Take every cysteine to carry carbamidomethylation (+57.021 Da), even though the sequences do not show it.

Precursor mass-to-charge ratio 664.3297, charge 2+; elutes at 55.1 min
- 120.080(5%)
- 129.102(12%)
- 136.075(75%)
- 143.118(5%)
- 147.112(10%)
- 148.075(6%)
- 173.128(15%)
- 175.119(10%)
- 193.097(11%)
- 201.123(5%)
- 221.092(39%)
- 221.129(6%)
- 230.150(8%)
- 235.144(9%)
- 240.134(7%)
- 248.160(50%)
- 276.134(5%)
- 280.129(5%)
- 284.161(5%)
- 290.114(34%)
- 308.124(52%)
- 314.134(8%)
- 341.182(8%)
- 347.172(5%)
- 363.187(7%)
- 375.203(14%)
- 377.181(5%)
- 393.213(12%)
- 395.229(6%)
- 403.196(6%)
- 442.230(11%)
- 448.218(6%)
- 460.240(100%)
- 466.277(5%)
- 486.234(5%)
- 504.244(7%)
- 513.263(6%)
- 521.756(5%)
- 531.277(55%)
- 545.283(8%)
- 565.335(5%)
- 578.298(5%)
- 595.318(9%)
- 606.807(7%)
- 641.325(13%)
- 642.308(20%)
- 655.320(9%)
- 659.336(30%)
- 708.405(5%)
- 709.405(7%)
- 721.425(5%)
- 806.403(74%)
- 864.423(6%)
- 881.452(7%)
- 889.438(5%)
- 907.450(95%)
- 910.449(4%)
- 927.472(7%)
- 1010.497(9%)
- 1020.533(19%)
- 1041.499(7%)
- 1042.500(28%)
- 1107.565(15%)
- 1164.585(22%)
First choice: YGSLTFQAPDTK
Assignment confidence: 0.99
PTMs: none
Formula: C60H90N14O20
Calculated monoisotopic mass: 1326.6456 Da
Matched intensity: 80%
From protein: 1-deoxy-D-xylulose-5-phosphate reductoisomerase (KIW84_046107, A0A9D4XM75)
Residues: 369-380
Neutral mass: 1326.645 Da
Ion assignments: 147.112 y1; 248.160 y2; 363.187 y3; 460.240 y4; 531.277 y5; 659.336 y6; 806.403 y7; 907.450 y8; 1020.533 y9; 1107.565 y10; 1164.585 y11; 221.092 b2; 308.124 b3; 129.102 y1-H2O; 230.150 y2-H2O; 442.230 y4-H2O; 513.263 y5-H2O; 641.325 y6-H2O; 642.308 y6-NH3; 889.438 y8-H2O; 545.283 y10-H2O++; 290.114 b3-H2O; 403.196 b4-H2O; 504.244 b5-H2O; 193.097 a2; 280.129 a3; 655.320 precursor-H2O++; 173.128 int SL-CO; 201.123 int SL; 276.134 int FQ; 314.134 int PDT; 347.172 int FQA; 377.181 int TFQ; 448.218 int TFQA; 120.080 imm F; 136.075 imm Y

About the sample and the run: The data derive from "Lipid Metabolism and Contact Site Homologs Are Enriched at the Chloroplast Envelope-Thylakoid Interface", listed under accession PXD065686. Sampled organism(s): Lathyrus oleraceus. Sample conditions: material: chloroplast membrane fraction; extract: sucrose gradient membrane fraction, in-gel tryptic digest. Proteins were digested with trypsin. Mass spectrometer used: Orbitrap Eclipse.